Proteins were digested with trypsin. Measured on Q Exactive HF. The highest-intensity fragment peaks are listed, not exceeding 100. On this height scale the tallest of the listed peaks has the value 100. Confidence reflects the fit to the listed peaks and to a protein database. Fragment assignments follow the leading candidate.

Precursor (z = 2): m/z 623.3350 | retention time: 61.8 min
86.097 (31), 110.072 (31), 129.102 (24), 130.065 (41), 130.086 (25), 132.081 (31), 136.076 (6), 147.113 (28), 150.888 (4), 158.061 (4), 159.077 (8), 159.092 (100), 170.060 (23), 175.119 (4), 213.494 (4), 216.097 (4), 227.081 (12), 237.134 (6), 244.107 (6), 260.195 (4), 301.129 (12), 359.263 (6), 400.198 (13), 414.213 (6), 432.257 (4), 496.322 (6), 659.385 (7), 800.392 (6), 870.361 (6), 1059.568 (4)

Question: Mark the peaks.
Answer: imm(L/I) at 86.097, imm(H) at 110.072, y1-H2O at 129.102, y1-NH3 at 130.086, imm(Y) at 136.076, y1 at 147.113, GT internal at 159.077, imm(W) at 159.092, HV internal at 237.134, b2 at 244.107, y2 at 260.195, YH internal at 301.129, y3 at 359.263, YHV internal at 400.198, IYH internal at 414.213, y4 at 496.322, y5 at 659.385, y9 at 1059.568

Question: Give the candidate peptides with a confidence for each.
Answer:
- WGTEIYHVLK (0.99)